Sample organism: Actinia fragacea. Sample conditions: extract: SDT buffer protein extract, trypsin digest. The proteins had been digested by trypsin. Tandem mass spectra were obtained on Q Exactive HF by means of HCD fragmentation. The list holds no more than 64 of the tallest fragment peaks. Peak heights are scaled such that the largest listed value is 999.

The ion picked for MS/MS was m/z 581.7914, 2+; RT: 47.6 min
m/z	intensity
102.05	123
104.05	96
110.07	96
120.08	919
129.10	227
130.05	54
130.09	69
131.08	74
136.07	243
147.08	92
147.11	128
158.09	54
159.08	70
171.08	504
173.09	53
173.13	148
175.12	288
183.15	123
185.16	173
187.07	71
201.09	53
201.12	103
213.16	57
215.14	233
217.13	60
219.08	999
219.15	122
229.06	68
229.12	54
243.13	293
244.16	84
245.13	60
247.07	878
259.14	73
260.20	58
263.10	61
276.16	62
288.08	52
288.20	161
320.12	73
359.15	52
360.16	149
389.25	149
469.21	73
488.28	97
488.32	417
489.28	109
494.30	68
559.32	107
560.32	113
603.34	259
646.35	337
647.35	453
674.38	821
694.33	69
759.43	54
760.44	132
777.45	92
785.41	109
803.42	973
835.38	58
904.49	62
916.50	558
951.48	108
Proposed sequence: DMLEADVITR 99%
Molecular formula: C48H83N13O18S | Monoisotopic mass: 1161.5700 Da | Precursor mass error: -1.5 ppm | Intensity explained: 57% | Bonds covered: 8 of 9 | Measured neutral mass: 1161.568 Da
Peak identities:
219.08 a2
803.42 y7
247.07 b2
674.38 y6
916.50 y8
488.32 y4
243.13 internal-LE
175.12 y1
603.34 y5
215.14 internal-IT
185.16 internal-VI-CO
389.25 y3
360.16 b3
102.05 imm. E
785.41 y7-H2O
104.05 imm. M
259.14 y2-NH3
187.07 internal-AD
159.08 internal-AD-CO
229.06 b2-H2O
276.16 y2
217.13 internal-ML-CO
245.13 internal-ML
213.16 internal-VI
158.09 y1-NH3
173.09 internal-EA-CO
201.09 internal-EA